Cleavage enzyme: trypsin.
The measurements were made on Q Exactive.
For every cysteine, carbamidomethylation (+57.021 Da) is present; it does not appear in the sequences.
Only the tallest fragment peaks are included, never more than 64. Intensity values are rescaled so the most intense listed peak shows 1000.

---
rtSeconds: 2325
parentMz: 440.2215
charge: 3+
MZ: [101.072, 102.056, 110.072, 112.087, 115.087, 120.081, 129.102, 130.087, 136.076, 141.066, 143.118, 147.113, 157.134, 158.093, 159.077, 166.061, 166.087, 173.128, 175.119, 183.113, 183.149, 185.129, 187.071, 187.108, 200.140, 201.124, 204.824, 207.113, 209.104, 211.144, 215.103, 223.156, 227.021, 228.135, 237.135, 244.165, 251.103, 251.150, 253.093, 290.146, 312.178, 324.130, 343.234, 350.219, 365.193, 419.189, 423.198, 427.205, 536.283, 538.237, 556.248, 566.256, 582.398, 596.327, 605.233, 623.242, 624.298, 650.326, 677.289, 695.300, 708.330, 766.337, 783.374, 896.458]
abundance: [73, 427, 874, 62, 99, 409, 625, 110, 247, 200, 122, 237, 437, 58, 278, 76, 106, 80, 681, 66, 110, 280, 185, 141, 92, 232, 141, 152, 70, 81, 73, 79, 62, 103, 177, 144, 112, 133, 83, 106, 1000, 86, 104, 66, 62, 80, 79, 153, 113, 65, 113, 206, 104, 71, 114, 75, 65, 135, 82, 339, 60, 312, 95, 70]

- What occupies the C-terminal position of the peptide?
  Arginine, i.e. R.

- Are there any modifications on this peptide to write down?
  No.

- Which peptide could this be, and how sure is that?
  GEVHLNIEDHR, very high

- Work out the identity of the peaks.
  102.056,imm E
110.072,imm H
112.087,imm R-17
158.093,y1-17
159.077,a2
175.119,y1
187.071,b2
312.178,y2
350.219,int(VHL)
365.193,int(HLN)
423.198,b4
427.205,y3
536.283,b5
538.237,y4-18
556.248,y4
650.326,b6
783.374,y6
896.458,y7

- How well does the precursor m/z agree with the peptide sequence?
  The expected m/z is 440.2215, making the error +0.1 ppm.

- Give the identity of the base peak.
  m/z 312.178 is due to y2, that is, the last 2 residues (HR), charge 1+.